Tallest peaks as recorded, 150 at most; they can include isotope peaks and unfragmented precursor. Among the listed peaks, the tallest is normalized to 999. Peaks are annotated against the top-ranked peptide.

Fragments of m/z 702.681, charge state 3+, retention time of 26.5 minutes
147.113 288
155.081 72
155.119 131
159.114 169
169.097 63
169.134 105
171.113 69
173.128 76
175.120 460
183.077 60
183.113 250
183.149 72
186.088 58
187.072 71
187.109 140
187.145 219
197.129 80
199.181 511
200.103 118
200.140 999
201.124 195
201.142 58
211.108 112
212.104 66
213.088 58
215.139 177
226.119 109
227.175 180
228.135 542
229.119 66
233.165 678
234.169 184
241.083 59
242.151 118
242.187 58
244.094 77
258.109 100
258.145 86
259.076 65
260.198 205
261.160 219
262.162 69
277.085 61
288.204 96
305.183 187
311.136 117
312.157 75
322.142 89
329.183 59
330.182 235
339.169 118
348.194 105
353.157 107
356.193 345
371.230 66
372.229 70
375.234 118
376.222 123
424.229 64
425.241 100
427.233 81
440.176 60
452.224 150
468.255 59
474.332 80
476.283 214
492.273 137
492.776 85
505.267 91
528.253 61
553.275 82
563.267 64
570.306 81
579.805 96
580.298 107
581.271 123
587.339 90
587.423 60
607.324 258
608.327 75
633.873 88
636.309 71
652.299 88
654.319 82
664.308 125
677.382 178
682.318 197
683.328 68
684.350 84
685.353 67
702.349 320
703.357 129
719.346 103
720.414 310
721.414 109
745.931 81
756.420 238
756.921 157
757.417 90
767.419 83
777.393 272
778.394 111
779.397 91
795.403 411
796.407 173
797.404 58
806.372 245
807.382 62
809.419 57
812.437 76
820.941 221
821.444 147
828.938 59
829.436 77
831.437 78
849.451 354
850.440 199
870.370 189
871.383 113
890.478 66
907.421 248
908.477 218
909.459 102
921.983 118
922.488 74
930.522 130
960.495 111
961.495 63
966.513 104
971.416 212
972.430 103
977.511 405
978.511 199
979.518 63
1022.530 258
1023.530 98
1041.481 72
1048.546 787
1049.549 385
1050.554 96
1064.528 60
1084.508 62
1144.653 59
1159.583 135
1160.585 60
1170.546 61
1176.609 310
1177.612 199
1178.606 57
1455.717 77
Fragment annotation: 147.113 [y1] | 305.183 [y3] | 376.222 [y4] | 505.267 [y5] | 652.299 [y6] | 870.370 [y8] | 971.416 [y9] | 1084.508 [y10] | 353.157 [b4] | 452.224 [b5] | 581.271 [b6] | 682.318 [b7] | 795.403 [b8] | 908.477 [b9] | 1022.530 [b10] | 200.140 [y2-H2O] | 201.124 [y2-NH3] | 806.372 [y8-CH4SO] | 907.421 [y9-CH4SO] | 563.267 [b6-H2O] | 664.308 [b7-H2O] | 777.393 [b8-H2O] | 890.478 [b9-H2O] | 719.346 [b14-NH3^2] | 424.229 [a5] | 553.275 [a6] | 654.319 [a7] | 201.142 [y2-H2O+i] | 683.328 [b7+i] | 778.394 [b8-H2O+i] | 779.397 [b8-H2O+2i] | 796.407 [b8+i] | 797.404 [b8+2i] | 807.382 [y8-CH4SO+i] | 1023.530 [b10+i]
Putative peptide: GASHVETLINLTSMM[Oxidation]EASAK
Reliability: fair, 65%
Could also be: GASHVETLINLTSM[Oxidation]MEASAK (speculative, 35%)
The peaks do not settle the modification site.
Protein: Lipoprotein (NITMOv2_4118, A0A0K2GHS3)
Species: Nitrospira moscoviensis

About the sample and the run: Species of origin: Nitrospira moscoviensis. Experimental condition: strain: M-1; genome: NZ_CP011801.1; material: cells; medium: NOB mineral salts medium with nitrite; setting: membrane bioreactor, steady state; extract: membrane protein fraction (DDM solubilised). The sample was digested using trypsin. Note that the instrument was Q Exactive.